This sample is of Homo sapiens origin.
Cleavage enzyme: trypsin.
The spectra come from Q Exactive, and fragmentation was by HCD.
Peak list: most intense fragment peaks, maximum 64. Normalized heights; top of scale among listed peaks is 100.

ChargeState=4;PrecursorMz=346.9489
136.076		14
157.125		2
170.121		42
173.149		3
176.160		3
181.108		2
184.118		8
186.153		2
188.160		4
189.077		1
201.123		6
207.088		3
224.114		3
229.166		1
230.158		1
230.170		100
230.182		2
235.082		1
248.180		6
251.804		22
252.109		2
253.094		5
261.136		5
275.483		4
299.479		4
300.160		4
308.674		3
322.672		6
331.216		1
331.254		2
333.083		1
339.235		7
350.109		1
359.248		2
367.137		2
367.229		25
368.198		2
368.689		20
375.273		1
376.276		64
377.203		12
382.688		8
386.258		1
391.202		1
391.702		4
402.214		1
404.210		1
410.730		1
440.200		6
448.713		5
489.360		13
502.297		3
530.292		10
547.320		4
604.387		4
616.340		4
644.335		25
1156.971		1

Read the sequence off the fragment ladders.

The 4+ precursor at m/z 346.9489 corresponds to a neutral mass of 1383.766 Da.

We read the y series from the C-terminus, starting from water plus a proton (19.018):
y1 376.276: +357.258 = K(+229.16)
y2 489.360: +113.084 = L/I
y3 604.387: +115.027 = D
End of the y ladder to MH+: 780.39 = a stretch of undetermined residues

From a start of one proton (1.007), the b ions read from the N-terminal end:
b1 367.229: +366.222 = H with the terminal +229.16
b2 530.292: +163.063 = Y
b3 644.335: +114.043 = N

Between the cleavages of b 644.335 and y 604.387, by the precursor mass: 137.06 = H

With a calculated mass of 1383.766 Da, [TMT6plex]-HYNHDLK[TMT6plex] is the matched peptide. Caveat: nothing in these steps tells L from I.

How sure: high
Explained peaks: intact tag = 230.170 | y1 = 376.276 | b3 = 644.335 | b1 = 367.229 | imm Y = 136.076 | y2 = 489.360 | b2 = 530.292 | b4-NH3 2+ = 382.688 | b1 2+ = 184.118 | a1 = 339.235 | b3 2+ = 322.672 | b5-NH3 2+ = 440.200 | int HD = 253.094 | b4 3+ = 261.136 | b5 2+ = 448.713 | y3 = 604.387 | b5 3+ = 299.479 | a3 = 616.340 | int NH-CO = 224.114 | a2 = 502.297 | y1-NH3 = 359.248 | int NHD = 367.137 | int NH = 252.109 | b4 2+ = 391.202